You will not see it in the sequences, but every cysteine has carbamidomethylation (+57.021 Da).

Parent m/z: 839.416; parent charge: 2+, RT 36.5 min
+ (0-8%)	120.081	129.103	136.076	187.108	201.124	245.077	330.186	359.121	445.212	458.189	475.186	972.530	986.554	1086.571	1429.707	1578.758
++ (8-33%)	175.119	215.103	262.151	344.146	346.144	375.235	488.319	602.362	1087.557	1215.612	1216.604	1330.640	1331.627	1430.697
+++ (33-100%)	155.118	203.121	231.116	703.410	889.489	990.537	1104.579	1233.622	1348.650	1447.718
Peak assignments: [(175.119, "y1"), (187.108, "internal VD-CO"), (201.124, "internal LS"), (203.121, "a2"), (215.103, "internal VD"), (231.116, "b2"), (245.077, "internal DE"), (262.151, "y2"), (330.186, "b3"), (344.146, "internal VDE"), (346.144, "internal MVD"), (359.121, "internal DEN"), (375.235, "y3"), (445.212, "b4"), (458.189, "internal VDEN"), (475.186, "internal MVDE"), (488.319, "y4"), (602.362, "y5"), (703.410, "y6"), (889.489, "y7"), (972.530, "y8-H2O"), (990.537, "y8"), (1086.571, "y9-H2O"), (1087.557, "y9-NH3"), (1104.579, "y9"), (1215.612, "y10-H2O"), (1216.604, "y10-NH3"), (1233.622, "y10"), (1330.640, "y11-H2O"), (1331.627, "y11-NH3"), (1348.650, "y11"), (1429.707, "y12-H2O"), (1430.697, "y12-NH3"), (1447.718, "y12"), (1578.758, "y13")]
Putative peptide: VMVDENTWTNLLSR
ID confidence: 0.99
Mods: none | Molecular formula: C72H116N20O24S | Explained intensity: 93% | Bond coverage: 13 of 13 | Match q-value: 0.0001 | Protein match: Centrosomal protein of 44 kDa (CEP44, Q9C0F1) | Position in protein: 269-282 | Species: Homo sapiens | Neutral mass: 1676.817 Da | Order not shown by the fragments: none

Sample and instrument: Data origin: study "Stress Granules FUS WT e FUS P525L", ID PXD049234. Sampled organism(s): Homo sapiens. Experimental condition: material: stress granule immunoprecipitate; genotype: FUS wild type; treatment: anti-GFP pull-down (GFP-G3BP1); stress: sodium arsenite 0.5 mM. enzyme=trypsin. MS2 spectra: HCD, acquired on Orbitrap Exploris 480.